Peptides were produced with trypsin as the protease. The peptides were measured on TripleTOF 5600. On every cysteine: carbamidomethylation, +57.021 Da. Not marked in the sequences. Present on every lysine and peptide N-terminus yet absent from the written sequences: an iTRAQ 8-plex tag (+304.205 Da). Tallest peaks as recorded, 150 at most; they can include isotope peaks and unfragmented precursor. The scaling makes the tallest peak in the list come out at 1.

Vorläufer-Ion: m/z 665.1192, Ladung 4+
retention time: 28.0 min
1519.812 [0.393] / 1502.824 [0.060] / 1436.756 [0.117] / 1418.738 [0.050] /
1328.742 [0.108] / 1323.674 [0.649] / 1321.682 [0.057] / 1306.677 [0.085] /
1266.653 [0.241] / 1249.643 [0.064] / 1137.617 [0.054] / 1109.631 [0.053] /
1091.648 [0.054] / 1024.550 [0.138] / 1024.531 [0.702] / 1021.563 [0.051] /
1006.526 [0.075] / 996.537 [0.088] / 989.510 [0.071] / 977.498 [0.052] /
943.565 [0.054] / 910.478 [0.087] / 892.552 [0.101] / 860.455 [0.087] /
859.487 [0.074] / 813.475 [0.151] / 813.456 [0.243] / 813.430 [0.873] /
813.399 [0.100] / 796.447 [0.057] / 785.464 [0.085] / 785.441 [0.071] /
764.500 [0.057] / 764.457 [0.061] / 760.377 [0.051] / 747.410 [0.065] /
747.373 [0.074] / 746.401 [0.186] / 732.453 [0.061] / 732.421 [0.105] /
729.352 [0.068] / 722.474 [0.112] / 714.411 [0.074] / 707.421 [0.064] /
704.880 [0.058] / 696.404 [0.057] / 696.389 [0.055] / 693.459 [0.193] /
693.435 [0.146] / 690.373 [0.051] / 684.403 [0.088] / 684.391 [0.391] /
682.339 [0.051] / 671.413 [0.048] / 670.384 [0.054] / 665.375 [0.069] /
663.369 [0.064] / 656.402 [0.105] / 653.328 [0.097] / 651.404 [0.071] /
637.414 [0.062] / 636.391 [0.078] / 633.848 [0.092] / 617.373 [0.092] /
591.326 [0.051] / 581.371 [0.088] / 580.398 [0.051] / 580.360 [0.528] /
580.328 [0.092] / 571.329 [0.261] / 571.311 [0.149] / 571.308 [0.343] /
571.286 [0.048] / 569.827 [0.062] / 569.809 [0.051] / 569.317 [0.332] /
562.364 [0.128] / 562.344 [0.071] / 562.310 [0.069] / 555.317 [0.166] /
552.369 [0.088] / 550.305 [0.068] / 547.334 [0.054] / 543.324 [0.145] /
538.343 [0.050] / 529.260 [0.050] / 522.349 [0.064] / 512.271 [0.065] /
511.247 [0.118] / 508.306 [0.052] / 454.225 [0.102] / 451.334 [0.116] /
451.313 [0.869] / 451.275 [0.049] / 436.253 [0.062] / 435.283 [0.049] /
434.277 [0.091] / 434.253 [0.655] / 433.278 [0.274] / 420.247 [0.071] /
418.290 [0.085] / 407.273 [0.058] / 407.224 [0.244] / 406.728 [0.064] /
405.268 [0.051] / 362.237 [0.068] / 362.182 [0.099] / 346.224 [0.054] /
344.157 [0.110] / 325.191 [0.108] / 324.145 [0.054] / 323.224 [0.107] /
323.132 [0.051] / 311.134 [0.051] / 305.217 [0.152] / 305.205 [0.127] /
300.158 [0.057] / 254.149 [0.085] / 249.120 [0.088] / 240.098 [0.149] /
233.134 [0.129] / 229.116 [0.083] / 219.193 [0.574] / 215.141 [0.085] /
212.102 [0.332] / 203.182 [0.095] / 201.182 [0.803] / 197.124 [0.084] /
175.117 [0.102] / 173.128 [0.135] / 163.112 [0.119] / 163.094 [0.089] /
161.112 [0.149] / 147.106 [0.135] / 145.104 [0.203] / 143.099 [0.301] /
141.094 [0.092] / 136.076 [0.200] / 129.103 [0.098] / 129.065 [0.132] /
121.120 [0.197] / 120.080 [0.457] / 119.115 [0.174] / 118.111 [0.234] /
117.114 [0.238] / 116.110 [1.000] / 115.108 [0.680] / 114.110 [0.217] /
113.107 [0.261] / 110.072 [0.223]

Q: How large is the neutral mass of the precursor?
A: 2656.448 Da, from (m/z − 1.00728) × 4.

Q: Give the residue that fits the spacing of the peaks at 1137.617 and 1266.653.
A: The two peaks differ by 129.036; this matches glutamate (E), residue mass 129.043.

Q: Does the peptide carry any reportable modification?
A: No, there is none to report.

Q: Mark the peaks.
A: 116.110 reporter, 813.430 b4, 451.313 y1, 1024.531 b6, 115.108 reporter, 434.253 b1, 1323.674 b9, 580.360 y2, 1519.812 b11-H2O, 569.317 b7++, 212.102 PN internal, 113.107 reporter, 407.224 b4++, 1266.653 b8, 117.114 reporter, 118.111 reporter, 110.072 imm. H, 114.110 reporter, 121.120 reporter, 119.115 reporter, 571.311 b2, 693.435 y3, 543.324 a2, 511.247 PNLEG internal, 1436.756 b10, 656.402 a3, 454.225 LEPN internal, 892.552 y5, 653.328 b9-H2O++, 996.537 a6, 684.403 b3, 910.478 b5, 1306.677 b9-NH3, 229.116 VE internal, 1006.526 b6-H2O, 562.344 y2-H2O, 785.441 a4, 1249.643 b8-NH3, 1502.824 y11-H2O, 696.404 y10++, 1137.617 b7, 1021.563 y6, 1418.738 b10-H2O

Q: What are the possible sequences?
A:
#1 EHLEPNLEGLTVEQAIEK [very strong]